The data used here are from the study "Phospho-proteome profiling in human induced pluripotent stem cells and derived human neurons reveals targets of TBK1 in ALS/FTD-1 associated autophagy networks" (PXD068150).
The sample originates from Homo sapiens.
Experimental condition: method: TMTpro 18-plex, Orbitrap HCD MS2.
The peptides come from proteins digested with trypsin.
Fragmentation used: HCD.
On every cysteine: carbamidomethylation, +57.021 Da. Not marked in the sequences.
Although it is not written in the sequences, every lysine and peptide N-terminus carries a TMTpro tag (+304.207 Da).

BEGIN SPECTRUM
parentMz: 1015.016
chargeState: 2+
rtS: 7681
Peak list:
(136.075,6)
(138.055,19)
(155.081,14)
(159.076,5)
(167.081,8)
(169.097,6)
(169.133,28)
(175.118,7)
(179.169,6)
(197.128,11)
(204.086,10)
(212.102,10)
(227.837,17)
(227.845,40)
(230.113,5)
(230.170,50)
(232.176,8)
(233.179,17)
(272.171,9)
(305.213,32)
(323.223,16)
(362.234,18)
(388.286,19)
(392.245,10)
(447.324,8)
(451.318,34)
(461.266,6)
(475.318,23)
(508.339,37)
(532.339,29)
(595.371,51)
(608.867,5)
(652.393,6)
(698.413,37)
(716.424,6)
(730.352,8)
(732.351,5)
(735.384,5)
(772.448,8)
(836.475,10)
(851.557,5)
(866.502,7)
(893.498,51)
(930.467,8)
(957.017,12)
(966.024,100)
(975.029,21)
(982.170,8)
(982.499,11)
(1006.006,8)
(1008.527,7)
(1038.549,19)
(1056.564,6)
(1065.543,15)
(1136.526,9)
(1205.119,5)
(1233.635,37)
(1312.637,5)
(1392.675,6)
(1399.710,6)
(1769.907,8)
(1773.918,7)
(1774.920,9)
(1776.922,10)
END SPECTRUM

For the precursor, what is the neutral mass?
Evaluating 2 × (m/z − 1.00728) gives 2028.017 Da.

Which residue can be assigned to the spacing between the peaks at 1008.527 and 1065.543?
The separation is 57.016, consistent with glycine (G) at residue mass 57.021.

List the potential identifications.
GLGPS(+79.97)PAGDGPSGSGK
Reliability: 0.99

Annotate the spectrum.
966.024: parent-H3PO4(2+), 893.498: y7, 595.371: y3, 698.413: b5-H3PO4, 1233.635: y11, 508.339: y2, 451.318: y1, 305.213: tag ion, 532.339: b3, 475.318: b2, 1038.549: b9-H3PO4, 362.234: b1, 1065.543: y9, 155.081: internal-GP, 836.475: y6, 1136.526: b9, 1006.006: parent-H2O(2+), 447.324: a2, 866.502: b7-H3PO4, 1008.527: y8, 1399.710: y13-H3PO4, 652.393: y4, 169.097: internal-PA

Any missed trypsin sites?
Missed sites: 0.

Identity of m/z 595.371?
m/z: 595.371 | Ion: y3 | Description: the last 3 residues (SGK), charge 1+

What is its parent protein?
Bcl2-associated agonist of cell death (BAD, Q92934), residues 21 to 36.

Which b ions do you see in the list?
b1, b2, b3 and b9.